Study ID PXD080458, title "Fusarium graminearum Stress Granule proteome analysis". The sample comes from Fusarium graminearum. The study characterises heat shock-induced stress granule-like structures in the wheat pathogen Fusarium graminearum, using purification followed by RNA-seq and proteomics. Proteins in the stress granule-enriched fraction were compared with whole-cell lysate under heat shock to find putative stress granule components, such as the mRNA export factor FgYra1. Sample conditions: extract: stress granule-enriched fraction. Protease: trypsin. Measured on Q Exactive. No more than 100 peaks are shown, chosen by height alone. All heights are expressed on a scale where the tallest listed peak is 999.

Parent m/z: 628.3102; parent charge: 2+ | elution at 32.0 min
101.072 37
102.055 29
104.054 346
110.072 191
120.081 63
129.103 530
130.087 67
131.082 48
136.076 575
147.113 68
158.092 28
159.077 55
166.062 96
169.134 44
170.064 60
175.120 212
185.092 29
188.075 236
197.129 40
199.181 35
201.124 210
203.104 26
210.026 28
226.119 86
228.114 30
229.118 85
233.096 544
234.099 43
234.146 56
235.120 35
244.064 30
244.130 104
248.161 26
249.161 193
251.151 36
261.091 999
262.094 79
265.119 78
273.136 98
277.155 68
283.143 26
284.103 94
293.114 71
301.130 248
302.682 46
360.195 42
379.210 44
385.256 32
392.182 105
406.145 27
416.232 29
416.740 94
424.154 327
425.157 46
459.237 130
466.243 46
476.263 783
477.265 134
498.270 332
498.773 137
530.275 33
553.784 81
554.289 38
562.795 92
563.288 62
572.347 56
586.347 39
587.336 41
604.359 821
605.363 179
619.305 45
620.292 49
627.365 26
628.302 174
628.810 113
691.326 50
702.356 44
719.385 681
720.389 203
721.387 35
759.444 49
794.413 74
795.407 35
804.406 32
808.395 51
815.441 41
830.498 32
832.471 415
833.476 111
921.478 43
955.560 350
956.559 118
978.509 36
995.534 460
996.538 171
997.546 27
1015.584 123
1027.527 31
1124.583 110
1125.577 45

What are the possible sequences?
1. MEYLDKPGFR - confident, 99%

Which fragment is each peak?
261.091 -> b2, 604.359 -> y5, 476.263 -> y4, 719.385 -> y6, 136.076 -> immonium Y, 233.096 -> a2, 995.534 -> y8, 832.471 -> y7, 104.054 -> immonium M, 498.270 -> y8^2, 424.154 -> b3, 175.120 -> y1, 201.124 -> int(LD-CO), 720.389 -> y6+i, 249.161 -> int(YL-CO), 605.363 -> y5+i, 996.538 -> y8+i, 498.773 -> y8^2+i, 477.265 -> y4+i, 459.237 -> y4-NH3, 833.476 -> y7+i, 1124.583 -> y9, 392.182 -> int(YLD), 244.130 -> int(DK), 416.740 -> y7^2, 562.795 -> y9^2, 229.118 -> int(LD), 553.784 -> y9-H2O^2, 262.094 -> b2+i, 265.119 -> int(EY-CO), 293.114 -> int(EY), 277.155 -> int(YL), 120.081 -> immonium F, 302.682 -> y5^2, 425.157 -> b3+i, 1125.577 -> y9+i, 619.305 -> parent-H2O^2, 379.210 -> y3, 702.356 -> y6-NH3, 234.099 -> a2+i, 360.195 -> y6^2, 587.336 -> y5-NH3, 815.441 -> y7-NH3, 554.289 -> y9-H2O^2+i, 978.509 -> y8-NH3, 721.387 -> y6+2i, 102.055 -> immonium E, 158.092 -> y1-NH3, 997.546 -> y8+2i, 406.145 -> b3-H2O

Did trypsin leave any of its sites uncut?
No missed cleavages.